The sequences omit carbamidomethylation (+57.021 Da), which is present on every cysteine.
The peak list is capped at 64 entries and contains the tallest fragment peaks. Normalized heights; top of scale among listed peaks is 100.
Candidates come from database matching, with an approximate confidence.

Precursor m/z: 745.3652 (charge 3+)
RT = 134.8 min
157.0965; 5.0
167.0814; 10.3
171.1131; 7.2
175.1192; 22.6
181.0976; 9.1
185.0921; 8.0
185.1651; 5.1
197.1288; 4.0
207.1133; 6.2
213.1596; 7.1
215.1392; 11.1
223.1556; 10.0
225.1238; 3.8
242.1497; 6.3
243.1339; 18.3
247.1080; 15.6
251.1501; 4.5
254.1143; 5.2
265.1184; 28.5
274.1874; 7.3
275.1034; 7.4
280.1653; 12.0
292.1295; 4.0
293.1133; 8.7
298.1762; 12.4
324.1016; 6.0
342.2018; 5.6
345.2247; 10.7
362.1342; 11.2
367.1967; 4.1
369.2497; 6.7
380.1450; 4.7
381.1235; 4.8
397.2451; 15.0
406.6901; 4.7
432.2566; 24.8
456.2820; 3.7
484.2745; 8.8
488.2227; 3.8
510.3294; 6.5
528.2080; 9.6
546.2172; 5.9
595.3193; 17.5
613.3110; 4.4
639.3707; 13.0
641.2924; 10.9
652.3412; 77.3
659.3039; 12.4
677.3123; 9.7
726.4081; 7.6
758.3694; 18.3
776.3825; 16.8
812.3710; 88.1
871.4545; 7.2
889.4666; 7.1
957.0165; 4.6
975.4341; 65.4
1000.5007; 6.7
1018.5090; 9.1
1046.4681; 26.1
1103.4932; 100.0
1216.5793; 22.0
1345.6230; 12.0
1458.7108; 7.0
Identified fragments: 175.1192 [y1 +R] | 274.1874 [y2 +V] | 345.2247 [y3 +A] | 432.2566 [y4 +S] | 595.3193 [y5 +Y] | 652.3412 [y6 +G] | 812.3710 [y7 +C] | 406.6901 [y7++] | 975.4341 [y8 +Y] | 488.2227 [y8++] | 1046.4681 [y9 +A] | 1103.4932 [y10 +G] | 1216.5793 [y11 +L] | 1345.6230 [y12 +E] | 1458.7108 [y13 +L] | 293.1133 [b2 +EY] | 380.1450 [b3 +S] | 677.3123 [b6 +PSL] | 776.3825 [b7 +V] | 889.4666 [b8 +L] | 1018.5090 [b9 +E] | 275.1034 [b2-H2O] | 362.1342 [b3-H2O] | 546.2172 [b5-H2O] | 659.3039 [b6-H2O] | 758.3694 [b7-H2O] | 871.4545 [b8-H2O] | 1000.5007 [b9-H2O] | 265.1184 [a2] | 157.0965 [internal SP-CO] | 167.0814 [internal SP-H2O] | 171.1131 [internal LG] | 185.0921 [internal SP] | 185.1651 [internal LV-CO] | 213.1596 [internal LV] | 215.1392 [internal LE-CO] | 225.1238 [internal LE-H2O] | 242.1497 [internal LGA] | 243.1339 [internal LE] | 280.1653 [internal PSL-H2O] | 292.1295 [internal GAY] | 298.1762 [internal PSL] | 324.1016 [internal YC] | 342.2018 [internal VLE] | 381.1235 [internal YCG] | 397.2451 [internal PSLV] | 510.3294 [internal PSLVL] | 639.3707 [internal PSLVLE]
Possible identities:
1. EYSPSLVLELGAYCGYSAVR: confident, 99%
Modifications: only the fixed ones; Chemical formula: C100H152N24O32S; Precursor error: +0.6 ppm; Share of listed intensity explained: 87%; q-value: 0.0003; Protein match: Catechol O-methyltransferase (Comt, P22734); Organism: Rattus norvegicus; Precursor neutral mass: 2233.074 Da

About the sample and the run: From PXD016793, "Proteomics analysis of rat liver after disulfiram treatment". Origin (species): Rattus norvegicus. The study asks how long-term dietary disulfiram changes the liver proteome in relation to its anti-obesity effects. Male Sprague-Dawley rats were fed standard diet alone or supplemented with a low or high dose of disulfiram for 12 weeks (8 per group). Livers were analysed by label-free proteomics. Sample conditions: strain: Sprague-Dawley; material: liver; treatment: none (standard diet alone); dose: 0 mg/kg body weight; medium: standard diet; time: 12 weeks. The digesting enzyme was trypsin. Fragmentation: HCD; instrument: Q Exactive.